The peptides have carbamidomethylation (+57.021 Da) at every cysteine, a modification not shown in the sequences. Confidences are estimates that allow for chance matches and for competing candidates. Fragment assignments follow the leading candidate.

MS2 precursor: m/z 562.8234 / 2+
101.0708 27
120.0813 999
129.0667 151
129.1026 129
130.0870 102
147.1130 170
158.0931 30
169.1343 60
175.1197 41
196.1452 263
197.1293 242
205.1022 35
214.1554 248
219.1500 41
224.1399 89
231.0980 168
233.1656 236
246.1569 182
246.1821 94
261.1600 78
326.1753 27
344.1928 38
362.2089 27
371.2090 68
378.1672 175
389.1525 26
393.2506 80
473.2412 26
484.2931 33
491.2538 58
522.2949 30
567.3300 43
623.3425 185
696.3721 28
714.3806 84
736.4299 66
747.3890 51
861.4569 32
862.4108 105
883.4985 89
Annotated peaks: 101.0708 = a(1) | 120.0813 = F immonium | 129.1026 = y(1)-18 | 130.0870 = y(1)-17 | 147.1130 = y(1) | 214.1554 = a(2) | 224.1399 = b(2)-18 | 231.0980 = internal-TE | 233.1656 = internal-IF-28 | 246.1821 = y(2) | 261.1600 = internal-IF | 362.2089 = internal-FIT | 371.2090 = b(3)-18 | 378.1672 = internal-TEF | 393.2506 = y(3) | 484.2931 = b(4)-18 | 491.2538 = internal-FITE | 522.2949 = y(4) | 623.3425 = y(5) | 714.3806 = b(6)-18 | 736.4299 = y(6) | 861.4569 = b(7)-18 | 883.4985 = y(7)
Putative peptide: QIFITEFVK 99%
Modifications: none
Chemical formula: C55H85N11O14
Mass error: +4.0 ppm
Share of listed intensity explained: 70%
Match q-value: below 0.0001
Residues the ladder does not order: Q1-I2

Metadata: Conditions of this sample: material: cell pellet. Enzymatic digestion was performed using trypsin. MS used: Q Exactive.